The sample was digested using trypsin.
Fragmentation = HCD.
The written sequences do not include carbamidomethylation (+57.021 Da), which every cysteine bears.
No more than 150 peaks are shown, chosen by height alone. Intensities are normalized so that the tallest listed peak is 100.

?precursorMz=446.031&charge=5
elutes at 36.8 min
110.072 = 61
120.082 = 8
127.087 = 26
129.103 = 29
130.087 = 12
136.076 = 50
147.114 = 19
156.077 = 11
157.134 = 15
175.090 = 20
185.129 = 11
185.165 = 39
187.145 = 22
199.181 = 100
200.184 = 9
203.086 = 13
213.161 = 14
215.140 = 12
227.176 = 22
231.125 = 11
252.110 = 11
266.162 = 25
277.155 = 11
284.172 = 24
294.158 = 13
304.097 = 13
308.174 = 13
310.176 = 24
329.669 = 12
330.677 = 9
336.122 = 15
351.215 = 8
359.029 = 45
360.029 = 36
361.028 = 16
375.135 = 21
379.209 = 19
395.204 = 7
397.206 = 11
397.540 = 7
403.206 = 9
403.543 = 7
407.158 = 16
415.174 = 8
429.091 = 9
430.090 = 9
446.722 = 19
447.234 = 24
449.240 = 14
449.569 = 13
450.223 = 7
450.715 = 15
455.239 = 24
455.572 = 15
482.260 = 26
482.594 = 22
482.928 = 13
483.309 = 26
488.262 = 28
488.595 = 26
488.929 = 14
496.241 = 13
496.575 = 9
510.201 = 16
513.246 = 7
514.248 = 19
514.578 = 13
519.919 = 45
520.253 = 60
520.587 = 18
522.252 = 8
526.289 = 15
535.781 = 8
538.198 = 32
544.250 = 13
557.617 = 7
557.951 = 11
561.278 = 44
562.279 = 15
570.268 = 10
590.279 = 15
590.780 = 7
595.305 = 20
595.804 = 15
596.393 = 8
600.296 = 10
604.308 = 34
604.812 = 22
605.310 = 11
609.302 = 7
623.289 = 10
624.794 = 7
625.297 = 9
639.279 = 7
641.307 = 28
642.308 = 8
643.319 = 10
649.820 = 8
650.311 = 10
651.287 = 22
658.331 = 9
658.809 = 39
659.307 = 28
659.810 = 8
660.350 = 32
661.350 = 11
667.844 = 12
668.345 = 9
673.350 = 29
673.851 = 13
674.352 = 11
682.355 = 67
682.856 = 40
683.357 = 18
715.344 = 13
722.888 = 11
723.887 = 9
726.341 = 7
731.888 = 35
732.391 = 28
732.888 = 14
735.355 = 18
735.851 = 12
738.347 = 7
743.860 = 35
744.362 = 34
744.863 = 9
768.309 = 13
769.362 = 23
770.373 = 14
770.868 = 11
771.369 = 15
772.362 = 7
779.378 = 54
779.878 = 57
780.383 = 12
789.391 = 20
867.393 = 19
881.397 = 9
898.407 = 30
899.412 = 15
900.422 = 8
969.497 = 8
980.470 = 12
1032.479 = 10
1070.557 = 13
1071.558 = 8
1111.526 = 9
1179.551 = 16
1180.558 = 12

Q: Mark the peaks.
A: 147.114 y1, 284.172 y2, 483.309 y4, 596.393 y5, 969.497 y8, 1070.557 y9, 535.781 y9²⁺, 604.308 y10²⁺, 403.206 y10³⁺, 682.355 y12²⁺, 455.239 y12³⁺, 731.888 y13²⁺, 488.262 y13³⁺, 203.086 b2, 375.135 b4, 538.198 b5, 651.287 b6, 129.103 y1-H2O, 130.087 y1-NH3, 266.162 y2-H2O, 595.305 y10-H2O²⁺, 673.350 y12-H2O²⁺, 722.888 y13-H2O²⁺, 175.090 a2, 510.201 a5, 623.289 a6, 294.158 internal GVH, 304.097 internal MGD, 336.122 internal GDY, 395.204 internal GVHT, 110.072 H immonium, 136.076 Y immonium, 403.543 y10³⁺ 13C, 455.572 y12³⁺ 13C, 488.595 y13³⁺ 13C, 488.929 y13³⁺ 13C2, 595.804 y10-H2O²⁺ 13C, 604.812 y10²⁺ 13C, 605.310 y10²⁺ 13C2, 673.851 y12-H2O²⁺ 13C, 674.352 y12-H2O²⁺ 13C2, 682.856 y12²⁺ 13C, 683.357 y12²⁺ 13C2, 732.391 y13²⁺ 13C, 732.888 y13²⁺ 13C2, 1071.558 y9 13C

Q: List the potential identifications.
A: AMGDYLIVGVHTDEEIAKHK
Certainty: 0.99

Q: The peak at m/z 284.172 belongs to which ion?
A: Ion y2 is the peak at m/z 284.172: the last 2 residues (HK), charge 1+.

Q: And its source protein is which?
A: Ethanolamine-phosphate cytidylyltransferase (PCYT2, Q99447), residues 47 to 66.

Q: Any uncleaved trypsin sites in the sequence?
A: Yes; the enzyme missed 1, after K18.